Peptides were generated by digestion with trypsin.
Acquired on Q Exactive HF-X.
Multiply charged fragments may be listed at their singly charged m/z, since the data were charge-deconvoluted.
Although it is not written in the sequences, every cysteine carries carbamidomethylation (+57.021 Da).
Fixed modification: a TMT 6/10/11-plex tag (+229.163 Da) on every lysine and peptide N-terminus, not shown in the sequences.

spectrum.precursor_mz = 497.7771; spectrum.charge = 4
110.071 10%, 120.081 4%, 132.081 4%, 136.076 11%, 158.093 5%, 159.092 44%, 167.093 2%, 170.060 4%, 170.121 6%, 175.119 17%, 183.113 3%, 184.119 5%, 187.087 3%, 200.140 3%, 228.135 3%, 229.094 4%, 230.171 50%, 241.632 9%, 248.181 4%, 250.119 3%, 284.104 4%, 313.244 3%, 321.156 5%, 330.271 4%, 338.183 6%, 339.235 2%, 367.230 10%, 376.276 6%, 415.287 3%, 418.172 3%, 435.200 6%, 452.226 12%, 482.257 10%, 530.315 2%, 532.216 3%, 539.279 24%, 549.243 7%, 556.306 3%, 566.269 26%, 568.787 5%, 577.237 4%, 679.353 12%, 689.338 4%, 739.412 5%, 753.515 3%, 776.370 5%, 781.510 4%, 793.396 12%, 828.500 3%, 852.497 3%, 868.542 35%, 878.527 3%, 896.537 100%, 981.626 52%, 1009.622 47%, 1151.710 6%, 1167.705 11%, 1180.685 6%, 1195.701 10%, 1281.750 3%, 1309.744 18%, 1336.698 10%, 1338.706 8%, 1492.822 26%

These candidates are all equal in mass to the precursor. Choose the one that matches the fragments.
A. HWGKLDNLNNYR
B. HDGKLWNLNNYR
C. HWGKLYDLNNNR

Option B.

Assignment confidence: 0.99
Ions assigned:
mz,ion
175.119,y1 +R
338.183,y2 +Y
452.226,y3 +N
566.269,y4 +N
679.353,y5 +L
793.396,y6 +N
367.230,b1 +H
184.119,b1 2+
482.257,b2 +D
241.632,b2 2+
539.279,b3 +G
896.537,b4 +K
1009.622,b5 +L
1195.701,b6 +W
1309.744,b7 +N
158.093,y1-NH3
321.156,y2-NH3
435.200,y3-NH3
549.243,y4-NH3
776.370,y6-NH3
878.527,b4-H2O
339.235,a1
868.542,a4
981.626,a5
1167.705,a6
1281.750,a7
200.140,int NL-CO
228.135,int NL
229.094,int NN
415.287,int GK
530.315,int DGK
110.071,H immonium
136.076,Y immonium
159.092,W immonium
230.171,tag ion